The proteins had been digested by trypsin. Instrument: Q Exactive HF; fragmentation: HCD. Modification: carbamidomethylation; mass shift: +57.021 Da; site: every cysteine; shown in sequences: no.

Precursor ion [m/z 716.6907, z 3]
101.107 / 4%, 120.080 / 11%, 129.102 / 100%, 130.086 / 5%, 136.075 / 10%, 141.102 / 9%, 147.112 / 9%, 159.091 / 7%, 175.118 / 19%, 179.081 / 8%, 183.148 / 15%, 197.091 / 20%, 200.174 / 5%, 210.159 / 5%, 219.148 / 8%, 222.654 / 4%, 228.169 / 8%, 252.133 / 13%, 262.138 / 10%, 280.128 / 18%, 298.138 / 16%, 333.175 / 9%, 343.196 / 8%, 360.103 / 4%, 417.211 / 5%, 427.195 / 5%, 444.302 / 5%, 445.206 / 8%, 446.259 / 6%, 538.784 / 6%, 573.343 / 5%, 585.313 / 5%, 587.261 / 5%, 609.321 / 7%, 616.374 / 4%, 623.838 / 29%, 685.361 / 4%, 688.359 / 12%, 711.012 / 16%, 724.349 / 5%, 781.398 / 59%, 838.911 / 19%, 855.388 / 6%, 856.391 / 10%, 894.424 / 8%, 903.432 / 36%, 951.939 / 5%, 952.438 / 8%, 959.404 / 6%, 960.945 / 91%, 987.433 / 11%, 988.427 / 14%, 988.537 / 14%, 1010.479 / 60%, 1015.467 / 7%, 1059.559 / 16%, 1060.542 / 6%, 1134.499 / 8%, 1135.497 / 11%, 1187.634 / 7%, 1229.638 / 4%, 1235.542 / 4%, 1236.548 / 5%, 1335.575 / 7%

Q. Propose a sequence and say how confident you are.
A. KVDEDWEGISSSLEEIRR
Confidence in the match: 99%
Next best: none

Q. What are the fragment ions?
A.
mz,ion
101.107,a1
159.091,immonium W
175.118,y1
200.174,a2
210.159,b2-18
222.654,y3^2
228.169,b2
343.196,b3
360.103,DED internal
444.302,y3
538.784,y9^2
573.343,y4
587.261,b5
623.838,y11^2
685.361,y5-17
688.359,y12^2
711.012,p-17^3
781.398,y13^2
838.911,y14^2
894.424,y15-18^2
903.432,y15^2
951.939,y16-18^2
952.438,y16-17^2
959.404,b8
960.945,y16^2
1010.479,y17^2
1229.638,y11-17